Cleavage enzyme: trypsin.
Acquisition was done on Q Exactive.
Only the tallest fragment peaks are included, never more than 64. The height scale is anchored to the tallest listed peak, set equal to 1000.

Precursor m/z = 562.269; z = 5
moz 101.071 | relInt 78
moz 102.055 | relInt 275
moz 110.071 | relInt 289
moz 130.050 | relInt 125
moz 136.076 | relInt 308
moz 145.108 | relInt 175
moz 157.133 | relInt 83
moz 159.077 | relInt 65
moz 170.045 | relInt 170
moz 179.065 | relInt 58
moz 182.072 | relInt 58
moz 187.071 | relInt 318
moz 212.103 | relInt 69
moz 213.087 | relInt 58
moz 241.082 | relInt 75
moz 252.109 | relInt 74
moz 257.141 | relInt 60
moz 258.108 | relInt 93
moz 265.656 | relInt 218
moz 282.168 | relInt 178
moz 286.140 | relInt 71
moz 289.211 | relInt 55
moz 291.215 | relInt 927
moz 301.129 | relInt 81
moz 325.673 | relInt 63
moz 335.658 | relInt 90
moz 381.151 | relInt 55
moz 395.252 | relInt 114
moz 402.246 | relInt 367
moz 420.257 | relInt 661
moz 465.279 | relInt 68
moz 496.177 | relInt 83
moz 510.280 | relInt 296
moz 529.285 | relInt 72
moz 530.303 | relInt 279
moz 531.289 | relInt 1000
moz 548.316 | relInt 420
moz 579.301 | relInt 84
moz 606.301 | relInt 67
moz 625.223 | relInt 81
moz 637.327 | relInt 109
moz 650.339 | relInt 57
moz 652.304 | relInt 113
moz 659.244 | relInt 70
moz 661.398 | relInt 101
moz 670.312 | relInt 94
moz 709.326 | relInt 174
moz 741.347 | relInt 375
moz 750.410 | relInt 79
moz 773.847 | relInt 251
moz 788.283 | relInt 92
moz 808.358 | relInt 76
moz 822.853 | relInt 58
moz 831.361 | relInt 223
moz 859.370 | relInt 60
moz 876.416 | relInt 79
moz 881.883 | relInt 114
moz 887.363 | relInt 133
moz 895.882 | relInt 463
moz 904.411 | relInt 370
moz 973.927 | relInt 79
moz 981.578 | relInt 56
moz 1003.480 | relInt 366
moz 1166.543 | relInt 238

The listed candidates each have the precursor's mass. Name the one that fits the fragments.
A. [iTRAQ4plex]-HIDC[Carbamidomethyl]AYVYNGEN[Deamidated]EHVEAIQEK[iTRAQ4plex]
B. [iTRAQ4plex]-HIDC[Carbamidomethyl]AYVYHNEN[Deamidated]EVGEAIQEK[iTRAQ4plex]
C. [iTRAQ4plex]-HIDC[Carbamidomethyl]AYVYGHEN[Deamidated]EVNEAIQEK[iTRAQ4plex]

It's B: [iTRAQ4plex]-HIDC[Carbamidomethyl]AYVYHNEN[Deamidated]EVGEAIQEK[iTRAQ4plex].

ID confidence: very strong, 99%
Assignments: 101.07 is Q immonium, 102.06 is E immonium, 110.07 is H immonium, 136.08 is Y immonium, 145.11 is tag ion, 159.08 is int(GE-CO), 187.07 is int(GE), 252.11 is int(HN), 258.11 is int(QE), 265.66 is y(3)-H2O(2+), 282.17 is b(1), 286.14 is int(EVG), 291.22 is y(1), 301.13 is int(YH), 335.66 is b(4)(2+), 381.15 is int(HNE), 395.25 is b(2), 402.25 is y(2)-H2O, 420.26 is y(2), 496.18 is int(HNEN[Deamidated]), 510.28 is b(3), 530.30 is y(3)-H2O, 531.29 is y(3)-NH3, 548.32 is y(3), 652.30 is b(9)(2+), 661.40 is y(4), 670.31 is b(4), 709.33 is b(10)(2+), 741.35 is b(5), 773.85 is b(11)(2+), 822.85 is b(12)-NH3(2+), 831.36 is b(12)(2+), 876.42 is a(6), 887.36 is b(13)-NH3(2+), 895.88 is b(13)(2+), 904.41 is b(6), 973.93 is b(15)(2+), 1003.48 is b(7), 1166.54 is b(8)